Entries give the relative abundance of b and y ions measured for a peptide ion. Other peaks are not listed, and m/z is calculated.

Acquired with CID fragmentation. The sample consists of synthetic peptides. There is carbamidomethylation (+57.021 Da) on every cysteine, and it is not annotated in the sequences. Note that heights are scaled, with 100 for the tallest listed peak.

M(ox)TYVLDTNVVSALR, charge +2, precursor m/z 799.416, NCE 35
[249.09,8.8] b2
[288.20,3.6] y2
[359.24,9.9] y3
[412.15,17.7] b3
[430.25,0.4] y8++
[446.27,33.8] y4
[511.22,24.9] b4
[544.31,1.7] y10++
[545.34,25.7] y5
[624.31,11.9] b5
[644.41,6.9] y6
[675.37,6.6] y12++
[739.33,10.0] b6
[758.45,19.4] y7
[840.38,4.5] b7
[859.50,27.1] y8
[954.42,2.9] b8
[974.53,79.8] y9
[1053.49,12.1] b9
[1087.61,100.0] y10
[1152.56,14.3] b10
[1186.68,37.5] y11
[1239.59,4.3] b11
[1310.63,2.3] b12
[1349.74,15.1] y12
[1423.71,5.7] b13
[1450.79,0.7] y13

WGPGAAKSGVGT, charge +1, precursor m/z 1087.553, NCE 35
[333.18,0.1] y4
[341.16,0.2] b3
[398.18,0.5] b4
[420.21,0.3] y5
[469.22,5.9] b5
[540.26,16.5] b6
[548.30,9.4] y6
[619.34,8.7] y7
[668.35,34.0] b7
[690.38,2.1] y8
[747.40,2.3] y9
[755.38,10.0] b8
[812.40,10.5] b9
[844.45,40.3] y10
[901.47,5.7] y11
[911.47,100.0] b10
[968.49,31.2] b11

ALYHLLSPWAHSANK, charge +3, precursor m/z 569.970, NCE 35
[185.13,4.2] b2
[210.12,0.2] y4++
[243.13,1.8] b4++
[261.16,5.5] y2
[278.65,6.7] y5++
[314.16,6.6] y6++
[332.19,5.2] y3
[348.19,3.4] b3
[356.21,1.8] b6++
[399.73,2.8] b7++
[407.20,6.1] y7++
[419.22,21.1] y4
[448.26,9.2] b8++
[455.73,67.3] y8++
[485.25,19.4] b4
[499.25,42.4] y9++
[541.30,14.5] b9++
[556.28,100.0] y5
[576.81,3.2] b10++
[598.33,29.6] b5
[612.33,51.9] y11++
[627.32,33.2] y6
[645.34,14.0] b11++
[680.86,69.8] y12++
[688.86,9.8] b12++
[711.42,28.6] b6
[724.38,12.0] b13++
[762.39,61.7] y13++
[781.40,42.3] b14++
[798.45,37.8] b7
[813.40,13.9] y7
[895.50,4.8] b8
[910.45,15.3] y8
[997.48,6.8] y9
[1081.58,5.6] b9
[1110.57,4.4] y10
[1152.62,6.1] b10
[1223.65,1.9] y11
[1289.68,0.3] b11

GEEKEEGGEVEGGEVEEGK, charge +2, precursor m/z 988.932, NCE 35
[316.11,4.9] b3
[333.18,9.3] y3
[444.21,16.4] b4
[462.22,18.4] y4
[467.21,0.5] y9++
[473.19,0.2] b9++
[561.29,21.5] y5
[573.25,23.0] b5
[587.25,0.1] b11++
[609.78,0.4] y12++
[638.29,0.1] y13++
[690.33,8.3] y6
[702.29,28.1] b6
[708.79,1.0] b14++
[747.35,13.7] y7
[758.33,1.0] b15++
[759.32,14.2] b7
[767.33,0.9] y15++
[804.37,92.4] y8
[816.34,6.1] b8
[822.85,6.4] b16++
[831.38,49.1] y16++
[887.37,20.4] b17++
[895.90,80.1] y17++
[915.88,20.4] b18++
[933.42,71.4] y9
[945.38,28.0] b9
[960.42,1.4] y18++
[1032.48,50.2] y10
[1044.45,35.3] b10
[1161.53,15.2] y11
[1173.49,49.6] b11
[1218.55,29.2] y12
[1230.51,10.6] b12
[1275.57,100.0] y13
[1287.53,6.9] b13
[1404.61,52.3] y14
[1416.58,19.1] b14
[1515.64,33.8] b15
[1533.66,37.9] y15
[1644.69,24.7] b16
[1661.75,1.4] y16
[1773.73,21.5] b17
[1790.79,0.4] y17
[1830.75,3.7] b18

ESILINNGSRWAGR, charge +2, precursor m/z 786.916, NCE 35
[217.08,0.1] b2
[232.14,2.0] y2
[303.18,3.2] y3
[330.17,6.5] b3
[395.21,1.2] y7++
[443.25,9.4] b4
[452.23,4.5] y8++
[489.26,19.0] y4
[509.25,7.0] y9++
[556.33,5.9] b5
[565.79,5.2] y10++
[622.34,16.6] y11++
[635.83,1.8] b11++
[645.36,2.1] y5
[670.38,4.9] b6
[671.35,26.5] b12++
[678.88,11.3] y12++
[722.39,100.0] y13++
[732.39,5.4] y6
[789.41,1.0] y7
[841.44,0.7] b8
[903.45,5.3] y8
[928.47,2.2] b9
[1017.50,8.5] y9
[1084.57,11.9] b10
[1130.58,5.3] y10
[1243.67,2.8] y11
[1270.65,5.2] b11
[1341.69,6.0] b12
[1356.75,1.0] y12
[1398.71,13.5] b13
[1443.78,2.3] y13

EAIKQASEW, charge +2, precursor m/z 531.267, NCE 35
[201.09,6.6] b2
[205.10,100.0] y1
[314.17,7.6] b3
[321.18,0.1] b6++
[334.14,18.6] y2
[364.70,0.1] b7++
[374.68,0.5] y6++
[421.17,54.1] y3
[429.22,3.7] b8++
[431.23,9.2] y7++
[442.27,2.2] b4
[466.75,1.7] y8++
[492.21,14.7] y4
[570.32,2.1] b5
[620.27,26.8] y5
[641.36,20.2] b6
[728.39,12.7] b7
[748.36,54.0] y6
[857.44,62.3] b8
[861.45,15.1] y7
[932.48,0.2] y8

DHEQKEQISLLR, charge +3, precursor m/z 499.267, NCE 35
[175.12,3.5] y1
[191.57,0.1] b3++
[201.15,3.3] y3++
[244.66,0.6] y4++
[253.09,32.4] b2
[288.20,5.7] y2
[301.21,0.8] y5++
[319.65,0.6] b5++
[365.23,3.3] y6++
[382.14,11.1] b3
[384.17,4.9] b6++
[401.29,8.2] y3
[429.76,1.2] y7++
[448.20,6.5] b7++
[488.32,66.1] y4
[493.80,100.0] y8++
[504.74,0.6] b8++
[510.19,8.5] b4
[557.83,12.9] y9++
[601.40,23.8] y5
[604.80,5.0] b10++
[622.35,38.0] y10++
[638.29,5.5] b5
[661.34,2.0] b11++
[690.88,0.7] y11++
[729.46,11.6] y6
[767.33,3.8] b6
[858.50,4.7] y7
[895.39,1.3] b7
[986.60,1.2] y8
[1008.47,0.3] b8
[1095.51,0.1] b9
[1208.59,0.1] b10

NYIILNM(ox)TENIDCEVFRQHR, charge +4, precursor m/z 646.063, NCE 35
[199.45,0.9] y4+++
[248.47,0.1] y5+++
[278.11,17.2] b2
[312.18,0.4] y2
[372.21,0.7] y5++
[377.85,0.3] y8+++
[391.20,22.2] b3
[416.20,0.7] y9+++
[421.74,0.6] y6++
[440.24,2.4] y3
[453.89,1.2] y10+++
[486.26,2.0] y7++
[504.28,8.9] b4
[534.92,2.4] y12+++
[566.28,4.3] y8++
[568.60,2.0] y13+++
[596.34,2.7] y4
[617.37,12.0] b5
[617.61,12.0] y14+++
[623.79,15.5] y9++
[680.33,6.4] y10++
[693.32,28.9] y16+++
[731.02,34.3] y17+++
[731.41,34.3] b6
[737.35,34.8] y11++
[743.41,1.8] y5
[768.71,100.0] y18+++
[801.88,11.5] y12++
[803.04,5.1] b19+++
[823.07,1.7] y19+++
[842.47,1.0] y6
[852.40,17.9] y13++
[878.44,1.4] b7
[925.92,1.0] y14++
[971.52,0.4] y7
[979.49,1.4] b8
[1096.02,0.5] y17++
[1108.53,0.6] b9
[1204.06,0.1] b19++
[1222.58,1.4] b10
[1246.57,0.1] y9
[1335.66,0.1] b11
[1359.66,0.1] y10

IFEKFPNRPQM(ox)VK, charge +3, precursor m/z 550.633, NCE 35
[197.11,0.3] y3++
[246.18,0.9] y2
[261.14,11.3] y4++
[261.16,11.3] b2
[333.19,0.9] b5++
[390.20,4.0] b3
[393.22,0.8] y3
[444.74,1.3] y7++
[493.27,27.4] y8++
[516.78,3.7] b8++
[518.30,7.1] b4
[521.28,2.1] y4
[565.31,0.4] b9++
[566.80,20.4] y9++
[618.33,2.5] y5
[629.34,1.6] b10++
[630.85,33.3] y10++
[665.37,4.2] b5
[695.37,100.0] y11++
[702.86,1.6] b11++
[752.39,6.5] b12++
[762.42,1.6] b6
[768.90,31.0] y12++
[774.43,1.1] y6
[876.46,0.3] b7
[888.47,0.5] y7
[985.52,2.0] y8
[1032.56,0.1] b8
[1132.59,0.3] y9
[1404.71,0.1] b11

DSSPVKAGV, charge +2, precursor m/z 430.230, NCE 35
[175.11,9.9] y2
[203.07,15.1] b2
[246.14,14.5] y3
[285.68,42.9] y6++
[290.10,13.8] b3
[329.20,46.0] y7++
[343.18,0.9] b7++
[371.69,20.3] b8++
[372.72,6.3] y8++
[374.24,8.2] y4
[387.15,1.8] b4
[473.31,6.3] y5
[486.22,3.8] b5
[570.36,100.0] y6
[614.31,4.3] b6
[657.39,30.9] y7
[685.35,5.2] b7
[742.37,16.3] b8
[744.43,0.3] y8

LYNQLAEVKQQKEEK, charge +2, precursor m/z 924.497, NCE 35
[276.16,4.1] y2
[277.15,4.4] b2
[391.20,7.3] b3
[405.20,12.1] y3
[459.26,3.2] y7++
[508.79,5.0] y8++
[519.26,13.2] b4
[530.30,1.8] b9++
[533.29,15.3] y4
[573.31,4.4] y9++
[594.32,1.1] b10++
[632.34,16.8] b5
[658.35,7.1] b11++
[661.35,14.9] y5
[665.37,4.9] y11++
[703.38,7.4] b6
[722.40,8.2] b12++
[786.92,72.4] b13++
[789.41,32.0] y6
[832.42,15.9] b7
[851.44,63.7] b14++
[867.95,21.5] y14++
[917.51,32.1] y7
[931.49,8.9] b8
[1016.57,49.8] y8
[1059.58,3.2] b9
[1145.62,49.9] y9
[1187.64,17.0] b10
[1216.65,100.0] y10
[1315.70,19.3] b11
[1329.74,25.8] y11
[1443.80,19.4] b12
[1457.80,3.6] y12
[1571.84,3.5] y13
[1572.84,11.1] b13
[1701.88,0.5] b14

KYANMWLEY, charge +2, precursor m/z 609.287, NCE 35
[182.08,20.8] y1
[239.13,0.2] b4++
[292.17,8.7] b2
[311.12,22.8] y2
[363.20,5.6] b3
[397.69,2.1] b6++
[424.21,16.0] y3
[454.23,6.0] b7++
[477.25,6.8] b4
[518.75,17.8] b8++
[741.33,8.4] y5
[794.37,34.3] b6
[855.37,5.5] y6
[907.45,94.8] b7
[926.41,2.5] y7
[1036.49,100.0] b8
[1089.47,0.4] y8